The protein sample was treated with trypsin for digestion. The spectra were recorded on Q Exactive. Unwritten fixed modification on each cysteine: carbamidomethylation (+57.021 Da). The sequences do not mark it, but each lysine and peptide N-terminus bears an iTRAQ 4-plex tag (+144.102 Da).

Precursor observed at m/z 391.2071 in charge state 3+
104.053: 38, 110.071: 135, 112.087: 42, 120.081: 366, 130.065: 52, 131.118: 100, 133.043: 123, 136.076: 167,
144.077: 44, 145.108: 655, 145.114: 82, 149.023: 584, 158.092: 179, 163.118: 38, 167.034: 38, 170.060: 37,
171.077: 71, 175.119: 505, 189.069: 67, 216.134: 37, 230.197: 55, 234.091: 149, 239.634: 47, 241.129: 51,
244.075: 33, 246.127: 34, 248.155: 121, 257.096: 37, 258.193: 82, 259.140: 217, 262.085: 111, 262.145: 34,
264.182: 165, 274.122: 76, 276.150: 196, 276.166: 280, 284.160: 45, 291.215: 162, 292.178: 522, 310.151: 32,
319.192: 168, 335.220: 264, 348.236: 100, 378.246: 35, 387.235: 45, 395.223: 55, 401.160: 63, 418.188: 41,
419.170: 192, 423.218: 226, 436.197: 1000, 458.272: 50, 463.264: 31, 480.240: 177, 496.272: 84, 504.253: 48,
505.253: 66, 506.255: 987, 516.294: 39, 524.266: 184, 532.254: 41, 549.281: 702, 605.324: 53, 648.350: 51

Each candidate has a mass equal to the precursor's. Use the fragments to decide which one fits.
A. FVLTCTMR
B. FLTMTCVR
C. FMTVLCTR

(C)
A count of matched b and y ions gives 2 for A, 2 for B and 8 for C.

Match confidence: 0.99
Fragment matches: M immonium = 104.053 | R-NH3 immonium = 112.087 | F immonium = 120.081 | C(cam) immonium = 133.043 | tag ion = 145.108 | y1-NH3 = 158.092 | y1 = 175.119 | CT-CO internal = 234.091 | CT-H2O internal = 244.075 | LC-CO internal = 246.127 | y2-NH3 = 259.140 | CT internal = 262.085 | a1 = 264.182 | LC internal = 274.122 | y2 = 276.166 | b1 = 292.178 | a2 = 395.223 | y3-H2O = 418.188 | y3-NH3 = 419.170 | b2 = 423.218 | y3 = 436.197 | a3 = 496.272 | b3-H2O = 506.255 | b3 = 524.266 | y4-NH3 = 532.254 | y4 = 549.281 | b4-H2O = 605.324 | y5 = 648.350